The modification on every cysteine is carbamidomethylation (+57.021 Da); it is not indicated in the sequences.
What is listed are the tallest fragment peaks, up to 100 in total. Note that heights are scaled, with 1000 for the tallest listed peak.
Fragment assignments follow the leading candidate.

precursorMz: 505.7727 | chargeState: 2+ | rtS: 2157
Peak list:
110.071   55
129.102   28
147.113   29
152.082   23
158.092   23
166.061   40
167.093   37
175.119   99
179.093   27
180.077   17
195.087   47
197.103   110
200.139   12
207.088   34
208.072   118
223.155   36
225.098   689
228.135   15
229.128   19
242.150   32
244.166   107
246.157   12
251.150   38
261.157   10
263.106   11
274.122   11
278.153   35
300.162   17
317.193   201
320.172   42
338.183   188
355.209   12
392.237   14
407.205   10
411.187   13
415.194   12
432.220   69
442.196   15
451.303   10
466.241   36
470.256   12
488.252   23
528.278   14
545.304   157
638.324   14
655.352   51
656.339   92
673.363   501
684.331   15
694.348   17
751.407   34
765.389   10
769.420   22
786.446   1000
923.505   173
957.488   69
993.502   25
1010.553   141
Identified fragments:
* 175.119 = y(1)+ +R
* 246.157 = y(2)+ +A
* 317.193 = y(3)+ +A
* 432.220 = y(4)+ +D
* 545.304 = y(5)+ +L
* 673.363 = y(6)+ +Q
* 786.446 = y(7)+ +L
* 923.505 = y(8)+ +H
* 225.098 = b(2)+ +SH
* 338.183 = b(3)+ +L
* 466.241 = b(4)+ +Q
* 694.348 = b(6)+ +LD
* 765.389 = b(7)+ +A
* 158.092 = y(1)-NH3+
* 229.128 = y(2)-NH3+
* 415.194 = y(4)-NH3+
* 528.278 = y(5)-NH3+
* 655.352 = y(6)-H2O+
* 656.339 = y(6)-NH3+
* 769.420 = y(7)-NH3+
* 207.088 = b(2)-H2O+
* 320.172 = b(3)-H2O+
* 197.103 = a(2)+
* 223.155 = int. HL-CO
* 242.150 = int. LQ
* 251.150 = int. HL
* 110.071 = immonium H
Match: SHLQLDAAR
Match confidence: firm
Modifications: none; Precursor error: +0.4 ppm; Share of listed intensity explained: 79%; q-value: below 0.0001

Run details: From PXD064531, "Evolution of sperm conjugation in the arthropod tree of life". Recorded for this sample: organism: Cuerna striata; material: spermatostyles (pooled from several males); extract: SDS-PAGE gel slice, in-gel tryptic digest; fraction: gel slice 2. Digestion protease: trypsin. The instrument was Orbitrap Fusion Lumos.